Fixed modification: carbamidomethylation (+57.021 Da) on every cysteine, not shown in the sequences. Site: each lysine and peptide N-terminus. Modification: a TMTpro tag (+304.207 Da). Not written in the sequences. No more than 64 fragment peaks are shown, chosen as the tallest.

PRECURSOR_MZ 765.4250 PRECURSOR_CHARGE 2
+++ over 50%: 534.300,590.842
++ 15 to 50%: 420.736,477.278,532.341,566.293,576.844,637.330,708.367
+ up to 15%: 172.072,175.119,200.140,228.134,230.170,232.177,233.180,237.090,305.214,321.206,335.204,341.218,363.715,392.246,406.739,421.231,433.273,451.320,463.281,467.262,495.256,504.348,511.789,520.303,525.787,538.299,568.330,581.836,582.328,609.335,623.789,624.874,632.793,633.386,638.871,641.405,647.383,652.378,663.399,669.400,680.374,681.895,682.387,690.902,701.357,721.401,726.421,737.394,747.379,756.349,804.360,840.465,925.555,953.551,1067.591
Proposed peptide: QVHGNINLLSM (99%)
PTMs: only the fixed ones | Precursor error: -0.1 ppm | Explained intensity: 59% | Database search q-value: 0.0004 | Measured neutral mass: 1528.835 Da | Specificity: one end was not made by the enzyme
Ions assigned:
m/z 237.090: y2
m/z 433.273: b1
m/z 532.341: b2
m/z 669.400: b3
m/z 726.421: b4
m/z 840.465: b5
m/z 420.736: b5++
m/z 953.551: b6
m/z 477.278: b6++
m/z 1067.591: b7
m/z 534.300: b7++
m/z 590.842: b8++
m/z 647.383: b9++
m/z 690.902: b10++
m/z 652.378: b3-NH3
m/z 525.787: b7-NH3++
m/z 581.836: b8-H2O++
m/z 582.328: b8-NH3++
m/z 638.871: b9-NH3++
m/z 681.895: b10-H2O++
m/z 682.387: b10-NH3++
m/z 504.348: a2
m/z 641.405: a3
m/z 925.555: a6
m/z 172.072: int GN
m/z 200.140: int NI-CO
m/z 228.134: int NI
m/z 341.218: int INL
m/z 305.214: intact tag

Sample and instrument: The sample derives from Mus musculus. Sample conditions: extract: streptavidin-enriched biotinylated proteins; fraction: fraction 8. Enzyme: trypsin. Fragmentation: HCD.